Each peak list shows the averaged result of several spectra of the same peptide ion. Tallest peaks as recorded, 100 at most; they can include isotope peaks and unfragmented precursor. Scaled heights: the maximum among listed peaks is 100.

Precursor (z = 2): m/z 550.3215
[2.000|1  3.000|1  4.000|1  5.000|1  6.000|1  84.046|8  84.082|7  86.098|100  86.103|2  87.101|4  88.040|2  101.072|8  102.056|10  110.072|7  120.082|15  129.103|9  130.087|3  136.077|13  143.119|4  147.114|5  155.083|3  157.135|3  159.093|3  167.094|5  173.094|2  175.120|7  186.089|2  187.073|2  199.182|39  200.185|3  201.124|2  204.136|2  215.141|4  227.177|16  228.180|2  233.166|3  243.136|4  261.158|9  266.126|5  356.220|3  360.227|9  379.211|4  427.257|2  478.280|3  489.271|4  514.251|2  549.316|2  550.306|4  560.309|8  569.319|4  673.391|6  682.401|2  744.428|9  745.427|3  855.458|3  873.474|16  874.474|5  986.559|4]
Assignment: ILEALAEVGGK
Reliability: 0.99
Lower-ranked matches: nothing close
Modified residues: none
Theoretical neutral mass: 1098.6285 Da
Share of listed intensity explained: 73%
Bonds covered: 10 of 10
From protein: 3-dehydro-D-guloside 4-epimerase (ycjR, P76044)
Fragment assignments:
immonium E-H2O	84.046
immonium K-NH3	84.082
immonium L/I	86.098
immonium L/I+i	87.101
immonium E	102.056
y1-H2O	129.103
y1-NH3	130.087
y1	147.114
a2	199.182
a2+i	200.185
y2	204.136
int. LE-CO	215.141
b2	227.177
b2+i	228.180
int. LE	243.136
y3	261.158
b3	356.220
y4	360.227
b4	427.257
y5	489.271
y6	560.309
y7	673.391
y8	744.428
y8+i	745.427
y9-H2O	855.458
y9	873.474
y9+i	874.474
y10	986.559

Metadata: Sample organism: Escherichia coli. Fragmentation technique: HCD.